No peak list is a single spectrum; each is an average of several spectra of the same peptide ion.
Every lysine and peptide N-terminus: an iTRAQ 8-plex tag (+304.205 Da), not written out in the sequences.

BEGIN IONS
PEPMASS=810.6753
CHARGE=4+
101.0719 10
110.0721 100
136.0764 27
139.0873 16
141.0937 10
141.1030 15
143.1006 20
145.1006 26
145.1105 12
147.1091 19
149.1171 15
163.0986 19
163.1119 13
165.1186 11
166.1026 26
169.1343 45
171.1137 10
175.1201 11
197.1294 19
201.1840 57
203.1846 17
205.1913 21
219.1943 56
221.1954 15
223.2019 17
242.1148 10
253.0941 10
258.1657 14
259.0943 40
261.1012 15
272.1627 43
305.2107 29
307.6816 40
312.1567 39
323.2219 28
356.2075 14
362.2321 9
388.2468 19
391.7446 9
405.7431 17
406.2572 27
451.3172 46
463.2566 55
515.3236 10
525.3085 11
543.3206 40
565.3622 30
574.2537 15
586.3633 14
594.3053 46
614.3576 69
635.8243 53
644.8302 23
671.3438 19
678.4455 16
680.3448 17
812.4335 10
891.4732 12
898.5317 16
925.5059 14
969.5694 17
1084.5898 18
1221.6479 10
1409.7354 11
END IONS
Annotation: y(1) +K 451.3172; y(2) +N 565.3622; y(3) +I 678.4455; y(5) +GY 898.5317; y(6) +A 969.5694; y(7) +D 1084.5898; y(8) +H 1221.6479; y(10) +TS 1409.7354; y(12) 2+ +TI 812.4335; y(14) 2+ +AS 891.4732; b(1) +T 406.2572; b(2) +H 543.3206; b(2) 2+ 272.1627; b(3) +A 614.3576; b(3) 2+ 307.6816; b(4) 2+ +P 356.2075; b(5) 2+ +V 405.7431; b(6) +D 925.5059; b(6) 2+ 463.2566; b(8) 2+ +FD 594.3053; b(9) 2+ +T 644.8302; b(10) 2+ +A 680.3448; b(2)-H2O 525.3085; b(9)-H2O 2+ 635.8243; b(10)-H2O 2+ 671.3438; a(2) 515.3236; a(3) 586.3633; int(PV-CO) 169.1343; int(AV) 171.1137; int(PV) 197.1294; int(HD) 253.0941; int(PVD) 312.1567; int(PVDFD) 574.2537; immonium H 110.0721; immonium Y 136.0764; whole tag 305.2107
Leading candidate: THAPVDFDTAVASTITSHDAGYINK
Reliability: almost certain
Alternatives: -
Molecular formula: C129[13C]14H223N37[15N]2O46 | Calculated monoisotopic mass: 3238.6720 Da | Explained intensity: 64% | Backbone bonds with an ion: 19 of 24 | Species: Escherichia coli

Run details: The sample material stems from Escherichia coli. Fragmentation | HCD.